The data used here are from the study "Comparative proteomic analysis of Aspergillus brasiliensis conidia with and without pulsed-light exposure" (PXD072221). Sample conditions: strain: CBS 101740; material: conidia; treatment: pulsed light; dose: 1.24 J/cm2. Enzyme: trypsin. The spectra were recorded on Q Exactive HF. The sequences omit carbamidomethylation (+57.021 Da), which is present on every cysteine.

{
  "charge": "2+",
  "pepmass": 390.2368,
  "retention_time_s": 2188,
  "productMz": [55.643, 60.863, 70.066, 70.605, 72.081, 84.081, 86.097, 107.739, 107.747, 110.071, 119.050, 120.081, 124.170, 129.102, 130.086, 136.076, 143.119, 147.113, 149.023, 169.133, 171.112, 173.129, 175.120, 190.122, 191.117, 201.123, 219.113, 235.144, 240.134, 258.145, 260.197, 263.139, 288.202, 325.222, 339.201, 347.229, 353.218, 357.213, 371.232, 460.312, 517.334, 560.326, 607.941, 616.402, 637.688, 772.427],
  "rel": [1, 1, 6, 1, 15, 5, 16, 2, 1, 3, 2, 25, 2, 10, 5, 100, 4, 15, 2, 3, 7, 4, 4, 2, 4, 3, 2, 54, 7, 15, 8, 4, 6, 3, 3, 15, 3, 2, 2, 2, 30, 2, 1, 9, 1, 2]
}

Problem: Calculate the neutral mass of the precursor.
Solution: 778.459 Da, from (m/z − 1.00728) × 2.

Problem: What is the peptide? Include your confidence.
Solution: YVGISLK (0.99)

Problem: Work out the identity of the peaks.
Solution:
mz,ion
136.076,immonium Y
235.144,a2+
517.334,y5+
86.097,immonium L/I
347.229,y3+
258.145,internal GIS
147.113,y1+
72.081,immonium V
129.102,y1-H2O+
616.402,y6+
260.197,y2+
240.134,internal GIS-H2O
171.112,internal GI
130.086,y1-NH3+
84.081,immonium K-NH3
143.119,internal GI-CO
263.139,b2+
173.129,internal IS-CO
201.123,internal IS
371.232,internal GISL
357.213,internal VGIS
460.312,y4+

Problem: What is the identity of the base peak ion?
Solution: The peak at m/z 136.076 is the ion immonium Y, which here means the immonium ion of tyrosine.

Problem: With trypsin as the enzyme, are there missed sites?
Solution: None were missed.